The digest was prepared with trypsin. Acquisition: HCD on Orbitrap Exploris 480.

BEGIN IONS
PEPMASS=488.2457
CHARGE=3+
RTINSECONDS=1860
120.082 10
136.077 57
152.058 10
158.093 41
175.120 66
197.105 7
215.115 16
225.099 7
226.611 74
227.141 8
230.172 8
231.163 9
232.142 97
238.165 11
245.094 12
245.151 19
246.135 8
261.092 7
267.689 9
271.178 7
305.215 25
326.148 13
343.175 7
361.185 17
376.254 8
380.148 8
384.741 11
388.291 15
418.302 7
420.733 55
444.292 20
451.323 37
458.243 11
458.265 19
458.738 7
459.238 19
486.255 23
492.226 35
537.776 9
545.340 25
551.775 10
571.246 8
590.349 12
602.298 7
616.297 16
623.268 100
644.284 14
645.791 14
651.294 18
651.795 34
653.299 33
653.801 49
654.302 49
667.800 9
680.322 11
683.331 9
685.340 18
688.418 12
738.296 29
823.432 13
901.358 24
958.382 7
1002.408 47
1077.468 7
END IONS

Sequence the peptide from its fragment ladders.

The precursor at m/z 488.2457 with charge 3+ has a neutral mass of 1461.715 Da.

y series, read from the C-terminus, starting from water plus a proton (19.018):
y1 175.120: +156.102 = R
y2 232.142: +57.022 = G
y3 361.185: +129.043 = E
y4 492.226: +131.041 = M
y5 623.268: +131.042 = M
y6 738.296: +115.028 = D
y7 901.358: +163.062 = Y
y8 1002.408: +101.050 = T
MH+ exceeds the last y ion by 460.31, corresponding to R with the terminal +304.21

The spectrum matches [+304.2071]-RTYDMMEGR, whose calculated mass is 1461.703 Da.

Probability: 99%
Annotation: imm(Y) at 136.08 | y1-17 at 158.09 | y1 at 175.12 | y2-17 at 215.12 | b1(2+) at 231.16 | y2 at 232.14 | ME internal at 261.09 | whole tag at 305.22 | y3-18 at 343.18 | y3 at 361.19 | TYD internal at 380.15 | b4(2+) at 420.73 | b5(2+) at 486.26 | y4 at 492.23 | b2-17 at 545.34 | b6(2+) at 551.78 | b7(2+) at 616.30 | y5 at 623.27 | y6 at 738.30 | b4-17 at 823.43 | y7 at 901.36 | y8 at 1002.41